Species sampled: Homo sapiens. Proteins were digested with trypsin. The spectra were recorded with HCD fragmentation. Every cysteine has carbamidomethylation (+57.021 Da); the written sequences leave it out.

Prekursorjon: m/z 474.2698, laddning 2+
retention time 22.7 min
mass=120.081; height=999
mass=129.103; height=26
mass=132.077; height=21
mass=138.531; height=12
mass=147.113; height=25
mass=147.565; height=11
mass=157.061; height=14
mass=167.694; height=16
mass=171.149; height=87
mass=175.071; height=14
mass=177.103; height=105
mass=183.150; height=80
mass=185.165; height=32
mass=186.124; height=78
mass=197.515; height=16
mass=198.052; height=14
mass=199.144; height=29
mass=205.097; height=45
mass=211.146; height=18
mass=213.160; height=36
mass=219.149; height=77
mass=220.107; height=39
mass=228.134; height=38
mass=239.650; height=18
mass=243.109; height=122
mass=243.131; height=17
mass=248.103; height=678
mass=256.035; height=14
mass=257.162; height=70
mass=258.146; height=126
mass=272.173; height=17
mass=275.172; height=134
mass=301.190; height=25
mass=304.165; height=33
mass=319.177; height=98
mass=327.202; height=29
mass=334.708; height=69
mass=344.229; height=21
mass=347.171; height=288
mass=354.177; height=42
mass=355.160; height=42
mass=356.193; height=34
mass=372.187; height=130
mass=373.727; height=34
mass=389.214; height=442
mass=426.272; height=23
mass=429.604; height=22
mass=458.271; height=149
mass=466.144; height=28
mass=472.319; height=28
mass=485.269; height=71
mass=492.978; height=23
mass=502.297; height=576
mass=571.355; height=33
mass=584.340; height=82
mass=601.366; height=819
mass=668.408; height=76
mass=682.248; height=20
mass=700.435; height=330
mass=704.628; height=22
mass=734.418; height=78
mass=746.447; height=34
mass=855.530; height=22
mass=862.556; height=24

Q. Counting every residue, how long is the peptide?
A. It has 8 residues.

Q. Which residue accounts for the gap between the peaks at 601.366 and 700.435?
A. With a residue mass of 99.068, valine (V) matches the gap of 99.069.

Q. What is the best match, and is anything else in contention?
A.
- [Carbamyl]-GFVVINQK 99%

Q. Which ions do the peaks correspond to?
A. 120.081 -> immonium F, 601.366 -> y5+, 248.103 -> b2+, 502.297 -> y4+, 389.214 -> y3+, 700.435 -> y6+, 347.171 -> b3+, 275.172 -> y2+, 372.187 -> y3-NH3+, 258.146 -> y2-NH3+, 243.109 -> int NQ, 319.177 -> a3+, 171.149 -> int VV-CO, 584.340 -> y5-NH3+, 485.269 -> y4-NH3+, 257.162 -> y2-H2O+, 220.107 -> a2+, 228.134 -> int IN, 213.160 -> int VI, 356.193 -> int INQ, 185.165 -> int VI-CO, 327.202 -> int VIN, 199.144 -> int VV, 129.103 -> y1-H2O+, 301.190 -> y5++, 147.113 -> y1+, 426.272 -> int VVIN

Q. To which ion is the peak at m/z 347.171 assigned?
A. m/z 347.171 is b3+: the first 3 residues (GFV), charge 1+.

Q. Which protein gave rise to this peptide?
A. T-complex protein 1 subunit zeta (CCT6A, P40227), residues 288 to 295; it is shared, with other genes numbering 1.

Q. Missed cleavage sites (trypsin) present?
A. It has none.